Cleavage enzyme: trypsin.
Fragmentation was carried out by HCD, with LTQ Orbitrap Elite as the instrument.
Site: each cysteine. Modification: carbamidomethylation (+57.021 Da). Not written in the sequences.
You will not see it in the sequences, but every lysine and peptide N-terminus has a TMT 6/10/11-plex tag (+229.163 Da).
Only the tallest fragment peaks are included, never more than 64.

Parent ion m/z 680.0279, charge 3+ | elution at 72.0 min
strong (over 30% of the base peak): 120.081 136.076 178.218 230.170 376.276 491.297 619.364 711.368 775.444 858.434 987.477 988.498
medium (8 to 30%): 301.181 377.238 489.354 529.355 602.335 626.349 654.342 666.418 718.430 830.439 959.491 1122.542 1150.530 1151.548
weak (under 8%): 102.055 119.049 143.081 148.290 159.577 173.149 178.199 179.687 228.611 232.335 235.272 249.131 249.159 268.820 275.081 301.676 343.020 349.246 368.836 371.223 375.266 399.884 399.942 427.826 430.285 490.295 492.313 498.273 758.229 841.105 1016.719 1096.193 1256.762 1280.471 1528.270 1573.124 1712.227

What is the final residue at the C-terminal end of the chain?
That is lysine (K).

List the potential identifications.
FNYGFEYLGVQDK (0.99)

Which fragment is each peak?
imm(Y) 136.08, b6 987.48, y1 376.28, b4 711.37, y2 491.30, y3 619.36, b5 858.43, intact tag 230.17, y5 775.44, imm(F) 120.08, b7 1150.53, b3 654.34, a5 830.44, a7 1122.54, y3-NH3 602.34, a3 626.35, b1 377.24, y4 718.43, y3-H2O++ 301.18, imm(E) 102.06, y3-NH3++ 301.68, a1 349.25

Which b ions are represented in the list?
b1, b3, b4, b5, b6 and b7.